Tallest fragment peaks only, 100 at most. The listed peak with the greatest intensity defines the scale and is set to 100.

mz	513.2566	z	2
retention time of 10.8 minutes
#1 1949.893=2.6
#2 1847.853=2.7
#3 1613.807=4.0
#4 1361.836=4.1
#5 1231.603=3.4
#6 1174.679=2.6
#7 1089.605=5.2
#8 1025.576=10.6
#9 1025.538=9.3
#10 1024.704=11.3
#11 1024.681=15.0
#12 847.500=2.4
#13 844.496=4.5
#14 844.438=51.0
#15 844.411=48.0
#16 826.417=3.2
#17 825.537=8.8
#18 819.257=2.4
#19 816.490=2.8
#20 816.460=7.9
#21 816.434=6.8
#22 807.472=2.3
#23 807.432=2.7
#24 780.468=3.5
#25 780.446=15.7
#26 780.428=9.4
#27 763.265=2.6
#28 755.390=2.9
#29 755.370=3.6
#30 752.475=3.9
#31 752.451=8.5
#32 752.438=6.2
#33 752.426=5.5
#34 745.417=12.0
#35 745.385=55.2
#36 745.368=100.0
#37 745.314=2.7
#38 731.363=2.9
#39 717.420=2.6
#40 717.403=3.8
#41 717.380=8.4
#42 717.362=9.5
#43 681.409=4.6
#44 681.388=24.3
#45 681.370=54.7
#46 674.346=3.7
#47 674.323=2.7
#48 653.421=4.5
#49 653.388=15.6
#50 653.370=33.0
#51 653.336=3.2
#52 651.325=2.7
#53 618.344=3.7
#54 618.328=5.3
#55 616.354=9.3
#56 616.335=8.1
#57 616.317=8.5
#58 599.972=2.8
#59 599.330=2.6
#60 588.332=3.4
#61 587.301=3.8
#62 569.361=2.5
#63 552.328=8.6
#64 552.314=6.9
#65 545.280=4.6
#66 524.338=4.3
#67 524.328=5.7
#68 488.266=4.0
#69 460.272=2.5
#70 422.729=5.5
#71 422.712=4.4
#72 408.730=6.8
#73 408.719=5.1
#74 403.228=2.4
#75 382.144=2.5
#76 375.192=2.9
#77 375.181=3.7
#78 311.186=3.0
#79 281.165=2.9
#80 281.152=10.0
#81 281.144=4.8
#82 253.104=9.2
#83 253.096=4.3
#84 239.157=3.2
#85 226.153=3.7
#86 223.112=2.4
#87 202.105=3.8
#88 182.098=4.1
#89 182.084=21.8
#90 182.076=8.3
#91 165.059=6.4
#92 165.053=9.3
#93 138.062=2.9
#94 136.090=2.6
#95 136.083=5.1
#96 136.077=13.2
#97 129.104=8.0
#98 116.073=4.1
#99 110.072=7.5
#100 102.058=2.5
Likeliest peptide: AM[Oxidation]RLGAEVY
Certainty: 0.50
Other possibilities: AM[Oxidation]RIGAEVY, probability 0.50
The I/L forms fit the peaks equally well.
Assigned peaks under the best match: 102.058 = imm(E); 136.077 = imm(Y); 182.084 = y1; 281.152 = y2; 311.186 = b3-CH4SO; 375.181 = b3; 422.729 = b8 2+; 460.272 = a4; 488.266 = b4; 545.280 = b5; 552.328 = b6-CH4SO; 588.332 = a6; 616.317 = b6; 651.325 = y6; 681.370 = b7-CH4SO; 717.380 = a7; 745.368 = b7; 780.446 = b8-CH4SO; 807.432 = y7; 816.434 = a8; 826.417 = b8-H2O; 844.438 = b8

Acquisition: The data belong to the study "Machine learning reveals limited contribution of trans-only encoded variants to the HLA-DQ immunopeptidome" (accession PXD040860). Sample origin: Homo sapiens. Conditions of this sample: run type: fraction series; strain: IHW09072; material: HLA-homozygous B lymphoblastoid cells; medium: RPMI with 15% fetal bovine serum and sodium pyruvate; extract: HLA-DQ-bound peptides (SPVL3 antibody affinity eluate); fraction: RP-HPLC fraction 20. Was there a digestion step? No, the peptides were measured without protease treatment. Instrument used: TripleTOF 5600.